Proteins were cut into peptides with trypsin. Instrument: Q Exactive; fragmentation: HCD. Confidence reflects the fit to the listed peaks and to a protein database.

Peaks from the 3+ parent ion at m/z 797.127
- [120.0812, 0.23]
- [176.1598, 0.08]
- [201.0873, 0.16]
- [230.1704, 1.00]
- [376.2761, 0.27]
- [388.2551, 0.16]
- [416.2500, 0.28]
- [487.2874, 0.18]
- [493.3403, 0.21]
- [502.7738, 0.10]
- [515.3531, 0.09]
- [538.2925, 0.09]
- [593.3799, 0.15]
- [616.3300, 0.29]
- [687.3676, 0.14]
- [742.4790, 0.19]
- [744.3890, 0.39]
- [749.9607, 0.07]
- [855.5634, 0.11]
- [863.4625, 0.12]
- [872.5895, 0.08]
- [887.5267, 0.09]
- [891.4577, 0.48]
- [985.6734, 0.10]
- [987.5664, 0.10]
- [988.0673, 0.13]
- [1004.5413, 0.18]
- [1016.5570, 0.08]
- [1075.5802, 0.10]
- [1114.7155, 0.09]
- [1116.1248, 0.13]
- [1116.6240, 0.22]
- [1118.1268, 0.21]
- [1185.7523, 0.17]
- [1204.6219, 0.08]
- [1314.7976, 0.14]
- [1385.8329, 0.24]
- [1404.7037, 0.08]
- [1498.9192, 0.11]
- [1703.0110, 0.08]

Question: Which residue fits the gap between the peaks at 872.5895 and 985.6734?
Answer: The observed gap, 113.0839, agrees with the residue mass of leucine or isoleucine (L/I), 113.0841.

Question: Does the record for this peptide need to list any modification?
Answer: Yes. To report: a TMT 6/10/11-plex tag on the N-terminus and a TMT 6/10/11-plex tag on K17.

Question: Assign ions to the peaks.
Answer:
ion	m/z
y1	376.28
y5	872.59
y6	985.67
y6 2+	493.34
y7	1114.72
y8	1185.75
y8 2+	593.38
y9	1314.80
y10	1385.83
y11	1498.92
y11 2+	749.96
y13	1703.01
y14 2+	887.53
y16 2+	987.57
b1	416.25
b2	487.29
b3	616.33
b4	687.37
b5	744.39
b6	891.46
b7	1004.54
b8	1075.58
b9	1204.62
b11	1404.70
y2-NH3	515.35
y4-NH3	742.48
y5-NH3	855.56
a1	388.26
a6	863.46
int AE	201.09
immonium F	120.08
whole tag	230.17
y16 2+ isotope	988.07

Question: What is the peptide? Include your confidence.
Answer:
#1 (+229.16)-WAEAGFLAEAELLNLRK(+229.16), probability 99%